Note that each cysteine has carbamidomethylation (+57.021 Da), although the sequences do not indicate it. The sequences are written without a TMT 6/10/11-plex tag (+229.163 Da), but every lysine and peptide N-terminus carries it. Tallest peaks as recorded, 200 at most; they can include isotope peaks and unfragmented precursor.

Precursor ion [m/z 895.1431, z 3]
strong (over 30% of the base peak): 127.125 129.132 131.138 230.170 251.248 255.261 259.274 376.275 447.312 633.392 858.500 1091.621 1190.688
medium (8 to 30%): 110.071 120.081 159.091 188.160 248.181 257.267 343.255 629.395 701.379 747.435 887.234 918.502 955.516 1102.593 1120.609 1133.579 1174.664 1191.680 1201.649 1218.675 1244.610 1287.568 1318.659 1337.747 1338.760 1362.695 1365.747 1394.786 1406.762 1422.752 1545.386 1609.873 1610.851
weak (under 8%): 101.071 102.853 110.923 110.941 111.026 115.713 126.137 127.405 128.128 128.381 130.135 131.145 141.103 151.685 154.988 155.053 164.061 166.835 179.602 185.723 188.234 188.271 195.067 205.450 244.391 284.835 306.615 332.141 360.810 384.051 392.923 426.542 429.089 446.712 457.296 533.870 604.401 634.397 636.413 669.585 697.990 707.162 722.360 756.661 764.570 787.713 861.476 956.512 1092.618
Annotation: 101.071 immonium Q; 120.081 immonium F; 127.125 reporter ion; 128.128 reporter ion; 129.132 reporter ion; 130.135 reporter ion; 131.138 reporter ion; 131.145 reporter ion; 159.091 immonium W; 230.170 intact tag; 343.255 b1; 376.275 y1; 447.312 y2; 629.395 b3-NH3; 633.392 y3; 634.397 y3 M+1; 747.435 y4; 858.500 b5; 861.476 y5; 918.502 y6; 955.516 b6-NH3; 956.512 b6-NH3 M+1; 1102.593 b7-NH3; 1133.579 y9; 1190.688 a8; 1201.649 b8-NH3; 1218.675 b8; 1244.610 y10-NH3; 1318.659 y11; 1337.747 a9; 1338.760 a9 M+1; 1365.747 b9; 1422.752 b10
First choice: LFRPDNFVFGQSGAGNNWAK, 50%; alternatively IFRPDNFVFGQSGAGNNWAK, 50%
These differ only by I and L, which have the same mass.
Observed mass: 2682.407 Da

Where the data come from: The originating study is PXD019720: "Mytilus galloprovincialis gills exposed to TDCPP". The sample was sourced from Mytilus galloprovincialis. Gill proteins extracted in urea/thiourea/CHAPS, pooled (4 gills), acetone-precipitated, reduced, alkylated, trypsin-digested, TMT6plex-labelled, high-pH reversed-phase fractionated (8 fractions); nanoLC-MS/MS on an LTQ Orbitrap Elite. Recorded for this sample: run type: fraction series; material: gills; mixed conditions: control, solvent control (acetone) and TDCPP 10 µg/L at 7 and 28 days; extract: high pH reversed-phase peptide fraction; fraction: fraction 8. Digestion protease: trypsin. Note that the instrument was LTQ Orbitrap Elite.